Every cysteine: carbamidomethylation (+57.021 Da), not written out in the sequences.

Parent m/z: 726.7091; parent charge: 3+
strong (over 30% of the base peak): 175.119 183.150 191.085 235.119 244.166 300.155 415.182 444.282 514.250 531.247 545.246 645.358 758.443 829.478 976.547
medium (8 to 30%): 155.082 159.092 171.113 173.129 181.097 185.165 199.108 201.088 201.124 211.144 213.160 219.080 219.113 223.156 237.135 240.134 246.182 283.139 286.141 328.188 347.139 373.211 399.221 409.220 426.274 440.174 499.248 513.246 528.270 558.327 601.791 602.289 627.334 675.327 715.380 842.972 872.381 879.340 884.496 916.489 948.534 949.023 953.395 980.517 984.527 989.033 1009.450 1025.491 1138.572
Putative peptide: M[Oxidation]AQM[Oxidation]NDRPIIFALSNPTVK
Match confidence: 99%
Matched peaks: 155.082 b2-CH4SO | 171.113 int(PT-CO) | 173.129 int(LS-CO) | 181.097 int(PT-H2O) | 183.150 int(PI-CO) | 191.085 a2 | 199.108 int(PT) | 201.124 int(LS) | 211.144 int(PI) | 219.080 b2 | 219.113 int(FA) | 246.182 y2 | 283.139 b3-CH4SO | 347.139 b3 | 426.274 y4-H2O | 440.174 b7²⁺ | 444.282 y4 | 545.246 b9²⁺ | 558.327 y5 | 601.791 b10²⁺ | 602.289 b10²⁺ 13C | 645.358 y6 | 675.327 b11²⁺ | 758.443 y7 | 829.478 y8 | 842.972 y15²⁺ | 879.340 b7 | 884.496 y16-CH4SO²⁺ | 916.489 y16²⁺ | 976.547 y9 | 980.517 y17²⁺ | 1025.491 b9-CH4SO | 1138.572 b10-CH4SO

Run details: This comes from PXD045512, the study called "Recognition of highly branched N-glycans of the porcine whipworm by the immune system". Organism: Trichuris suis. The protease here was trypsin. The mass spectrometer used for acquisition was Q Exactive.